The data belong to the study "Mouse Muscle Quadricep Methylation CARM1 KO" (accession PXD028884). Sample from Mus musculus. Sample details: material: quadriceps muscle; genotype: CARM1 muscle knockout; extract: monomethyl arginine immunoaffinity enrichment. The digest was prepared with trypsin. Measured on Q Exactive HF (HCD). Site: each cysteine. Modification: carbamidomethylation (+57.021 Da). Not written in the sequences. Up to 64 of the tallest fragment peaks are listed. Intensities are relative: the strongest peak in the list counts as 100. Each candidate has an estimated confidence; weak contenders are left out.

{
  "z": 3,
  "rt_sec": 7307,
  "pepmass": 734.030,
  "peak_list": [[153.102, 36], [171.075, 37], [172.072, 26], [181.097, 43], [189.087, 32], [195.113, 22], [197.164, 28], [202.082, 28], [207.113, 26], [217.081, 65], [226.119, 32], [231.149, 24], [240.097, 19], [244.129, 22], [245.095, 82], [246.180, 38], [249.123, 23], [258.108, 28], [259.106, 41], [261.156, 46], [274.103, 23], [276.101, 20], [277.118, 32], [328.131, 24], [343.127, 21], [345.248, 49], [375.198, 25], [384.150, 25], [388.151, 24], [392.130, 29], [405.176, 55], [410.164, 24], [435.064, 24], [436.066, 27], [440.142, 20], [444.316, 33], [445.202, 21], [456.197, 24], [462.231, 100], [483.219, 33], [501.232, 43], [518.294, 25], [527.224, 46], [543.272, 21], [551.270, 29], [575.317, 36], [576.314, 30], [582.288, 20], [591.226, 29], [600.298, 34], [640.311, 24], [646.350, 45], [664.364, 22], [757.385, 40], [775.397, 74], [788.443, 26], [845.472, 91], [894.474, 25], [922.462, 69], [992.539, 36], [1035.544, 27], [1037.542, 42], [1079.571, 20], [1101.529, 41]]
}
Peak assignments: 261.16 (y2), 375.20 (y3), 462.23 (y4), 575.32 (y5), 646.35 (y6), 518.29 (b4), 775.40 (b6), 922.46 (b7), 1035.54 (b8), 640.31 (b10²⁺), 244.13 (y2-NH3), 445.20 (y4-NH3), 1101.53 (y10-CH4SO), 757.39 (b6-H2O), 894.47 (a7), 392.13 (int. PM(ox)M(ox)), 405.18 (int. FEQ), 591.23 (int. PM(ox)M(ox)QA)
Proposed sequence: KIEFEQFLPM(ox)M(ox)QAISNNK
Certainty: 99%
Modified residues: oxidation on M10 and oxidation on M11 | Formula: C97H154N24O30S2 | Bonds covered: 10 of 17 | Protein's organism: Mus musculus | Precursor neutral mass: 2199.068 Da